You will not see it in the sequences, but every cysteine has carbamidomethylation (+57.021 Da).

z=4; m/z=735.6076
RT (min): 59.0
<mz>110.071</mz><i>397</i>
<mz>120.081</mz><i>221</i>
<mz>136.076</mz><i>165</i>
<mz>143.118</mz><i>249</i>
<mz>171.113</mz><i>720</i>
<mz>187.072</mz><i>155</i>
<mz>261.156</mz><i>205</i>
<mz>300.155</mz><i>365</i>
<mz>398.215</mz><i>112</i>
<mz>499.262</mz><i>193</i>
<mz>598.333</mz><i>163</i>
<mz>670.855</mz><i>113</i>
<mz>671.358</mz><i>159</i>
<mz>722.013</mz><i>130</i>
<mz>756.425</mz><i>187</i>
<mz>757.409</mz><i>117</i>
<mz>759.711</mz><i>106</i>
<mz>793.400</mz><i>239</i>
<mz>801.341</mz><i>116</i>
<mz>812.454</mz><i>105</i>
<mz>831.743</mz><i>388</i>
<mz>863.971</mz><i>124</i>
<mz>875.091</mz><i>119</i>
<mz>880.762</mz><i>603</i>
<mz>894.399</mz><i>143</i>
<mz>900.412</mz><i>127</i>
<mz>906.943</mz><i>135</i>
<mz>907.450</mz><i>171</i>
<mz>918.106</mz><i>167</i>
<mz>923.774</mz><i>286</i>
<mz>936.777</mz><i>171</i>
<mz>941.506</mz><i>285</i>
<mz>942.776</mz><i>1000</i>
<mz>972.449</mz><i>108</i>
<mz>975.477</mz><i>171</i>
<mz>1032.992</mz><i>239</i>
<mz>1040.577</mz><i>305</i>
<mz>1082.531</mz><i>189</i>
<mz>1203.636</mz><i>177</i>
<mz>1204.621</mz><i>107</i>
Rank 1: LGEFDTLVDHGNEATHYVETIVTHNK
Estimated confidence: confident
Modified residues: none | Formula: C129H195N35O44 | Monoisotopic mass: 2938.4097 Da | Measured neutral mass: 2938.401 Da | Order taken from the database: G11-T15, T20-I21, N25-K26
Fragment assignments:
110.071: imm(H)
120.081: imm(F)
136.076: imm(Y)
143.118: a2
171.113: b2
187.072: internal-GE
261.156: y2
300.155: b3
398.215: y3
499.262: y4
598.333: y5
670.855: y11 2+
671.358: y11 2+ isotope
722.013: y19 3+
759.711: y20 3+
793.400: y21 3+
812.454: y7
831.743: y22 3+
880.762: y23 3+
906.943: y16 2+
907.450: y16 2+ isotope
923.774: y24 3+
941.506: y8
942.776: y25 3+
975.477: y17 2+
1032.992: y18 2+
1040.577: y9
1082.531: y19 2+
1203.636: y10

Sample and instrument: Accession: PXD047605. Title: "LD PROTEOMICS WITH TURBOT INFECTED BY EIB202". Species sampled: Scophthalmus maximus. Experimental condition: material: liver lipid droplets; time: 48 hours post-injection; treatment: PBS injection (control). Cleavage enzyme: trypsin. Mass spectrometer: Q Exactive HF. Fragmentation method: HCD.